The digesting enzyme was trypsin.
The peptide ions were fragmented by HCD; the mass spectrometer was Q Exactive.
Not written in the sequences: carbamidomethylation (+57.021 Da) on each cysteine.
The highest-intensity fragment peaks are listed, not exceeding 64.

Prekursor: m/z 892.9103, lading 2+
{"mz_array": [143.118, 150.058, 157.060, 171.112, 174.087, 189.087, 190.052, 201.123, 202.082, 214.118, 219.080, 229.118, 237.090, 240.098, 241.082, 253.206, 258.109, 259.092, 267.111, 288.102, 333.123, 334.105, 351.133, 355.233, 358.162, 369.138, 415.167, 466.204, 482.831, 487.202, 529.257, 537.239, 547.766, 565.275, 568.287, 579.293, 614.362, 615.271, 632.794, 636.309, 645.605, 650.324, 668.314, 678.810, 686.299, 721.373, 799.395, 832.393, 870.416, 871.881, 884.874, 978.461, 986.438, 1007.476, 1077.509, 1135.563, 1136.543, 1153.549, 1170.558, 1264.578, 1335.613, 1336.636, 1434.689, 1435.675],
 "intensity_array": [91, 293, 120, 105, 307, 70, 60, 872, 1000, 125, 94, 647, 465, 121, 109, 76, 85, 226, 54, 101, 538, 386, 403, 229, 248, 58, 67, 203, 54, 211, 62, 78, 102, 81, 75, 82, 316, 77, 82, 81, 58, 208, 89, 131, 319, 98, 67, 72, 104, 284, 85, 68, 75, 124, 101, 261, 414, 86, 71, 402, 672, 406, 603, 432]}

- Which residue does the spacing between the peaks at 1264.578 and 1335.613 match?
  The distance between the peaks is 71.035, which fits the residue mass of alanine (A), 71.037.

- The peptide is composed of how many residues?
  A total of 16 residues.

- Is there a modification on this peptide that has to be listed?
  The answer is no.

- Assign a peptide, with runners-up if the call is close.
  DLEEQALAHEQAVNSM
Probability: 0.99

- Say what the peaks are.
  m/z 202.082: int. NS
m/z 201.123: a2
m/z 1335.613: b12
m/z 229.118: b2
m/z 1434.689: b13
m/z 333.123: y3-H2O
m/z 237.090: y2
m/z 351.133: y3
m/z 1264.578: b11
m/z 334.105: y3-NH3
m/z 686.299: b6
m/z 174.087: int. NS-CO
m/z 150.058: y1
m/z 358.162: b3
m/z 259.092: int. EE
m/z 487.202: b4
m/z 466.204: int. AHEQ
m/z 214.118: int. VN
m/z 1007.476: b9
m/z 240.098: int. EQ-H2O
m/z 241.082: int. EE-H2O
m/z 171.112: int. AV
m/z 870.416: b8
m/z 219.080: y2-H2O
m/z 143.118: int. AV-CO
m/z 668.314: b12^2+
m/z 258.109: int. EQ
m/z 632.794: b11^2+
m/z 986.438: y9
m/z 1170.558: y11
m/z 267.111: int. HE

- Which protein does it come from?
  Myosin motor domain-containing protein (NEMVEDRAFT_v1g60683, A7RUF8), residues 459 to 474.